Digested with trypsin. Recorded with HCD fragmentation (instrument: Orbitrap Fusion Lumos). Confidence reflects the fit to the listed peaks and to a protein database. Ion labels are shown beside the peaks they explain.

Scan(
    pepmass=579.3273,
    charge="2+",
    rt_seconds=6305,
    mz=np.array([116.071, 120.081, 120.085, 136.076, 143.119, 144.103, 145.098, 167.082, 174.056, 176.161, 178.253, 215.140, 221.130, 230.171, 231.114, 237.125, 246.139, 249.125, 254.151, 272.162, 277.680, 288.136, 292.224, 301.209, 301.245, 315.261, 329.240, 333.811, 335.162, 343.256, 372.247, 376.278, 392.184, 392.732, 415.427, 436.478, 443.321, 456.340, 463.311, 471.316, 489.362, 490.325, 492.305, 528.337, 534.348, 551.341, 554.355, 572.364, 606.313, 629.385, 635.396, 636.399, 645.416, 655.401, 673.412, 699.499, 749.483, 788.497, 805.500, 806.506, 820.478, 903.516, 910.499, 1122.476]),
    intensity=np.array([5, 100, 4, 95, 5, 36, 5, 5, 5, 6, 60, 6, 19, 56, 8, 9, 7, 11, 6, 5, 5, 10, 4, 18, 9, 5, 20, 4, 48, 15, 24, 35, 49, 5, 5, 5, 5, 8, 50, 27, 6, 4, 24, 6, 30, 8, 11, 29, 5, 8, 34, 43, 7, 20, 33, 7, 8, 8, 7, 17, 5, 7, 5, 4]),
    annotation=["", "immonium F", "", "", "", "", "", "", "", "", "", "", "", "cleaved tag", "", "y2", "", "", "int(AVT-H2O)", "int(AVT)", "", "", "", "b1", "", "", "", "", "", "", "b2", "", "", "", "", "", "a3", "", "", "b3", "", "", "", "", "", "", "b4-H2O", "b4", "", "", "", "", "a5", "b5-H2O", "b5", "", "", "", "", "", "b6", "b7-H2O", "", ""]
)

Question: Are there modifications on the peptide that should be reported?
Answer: Yes, modified as follows: a TMT 6/10/11-plex tag on the N-terminus.

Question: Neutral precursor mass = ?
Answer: 1156.640 Da. Working: subtract the proton mass 1.00728 from the m/z, then multiply by 2.

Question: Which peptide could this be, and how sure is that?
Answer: [TMT6plex]-AAVTTFTFA (very high, 99%)

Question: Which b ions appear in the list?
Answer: b1, b2, b3, b4, b5 and b6.

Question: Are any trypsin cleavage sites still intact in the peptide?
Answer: No site was missed.